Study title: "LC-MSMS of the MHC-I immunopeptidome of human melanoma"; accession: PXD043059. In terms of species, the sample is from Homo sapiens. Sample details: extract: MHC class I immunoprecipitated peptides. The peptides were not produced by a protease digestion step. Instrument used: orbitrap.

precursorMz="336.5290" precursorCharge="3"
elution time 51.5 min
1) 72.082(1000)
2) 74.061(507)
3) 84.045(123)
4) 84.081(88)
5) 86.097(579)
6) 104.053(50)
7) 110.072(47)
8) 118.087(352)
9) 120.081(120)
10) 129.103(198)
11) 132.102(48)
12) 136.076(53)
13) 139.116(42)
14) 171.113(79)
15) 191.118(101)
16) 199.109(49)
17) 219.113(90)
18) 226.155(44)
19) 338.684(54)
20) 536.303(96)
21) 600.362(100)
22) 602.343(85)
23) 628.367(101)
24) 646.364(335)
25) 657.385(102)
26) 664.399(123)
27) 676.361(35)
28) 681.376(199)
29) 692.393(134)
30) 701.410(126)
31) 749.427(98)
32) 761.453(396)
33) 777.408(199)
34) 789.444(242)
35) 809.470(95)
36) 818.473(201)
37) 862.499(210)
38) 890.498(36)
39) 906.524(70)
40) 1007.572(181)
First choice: TPKYRMIV [0.99]
Chemical formula: C46H78N12O11S
Calculated monoisotopic mass: 1006.5634 Da
Share of listed intensity explained: 65%
Bonds covered: 6 of 7
Measured neutral mass: 1006.565 Da
Residues whose order the peaks leave open: Y4-R5
Fragment ions: y1 (118.087), y5 (681.376), y6 (809.470), y7 (906.524), b2 (199.109), b5 (646.364), b6 (777.408), b7 (890.498), a1 (74.061), a2 (171.113), a7 (862.499), parent (1007.572), internal PK (226.155), internal PKYRM (676.361), internal PKYRMI (789.444), immonium V (72.082), immonium K-NH3 (84.081), immonium L/I (86.097), immonium M (104.053), immonium Y (136.076)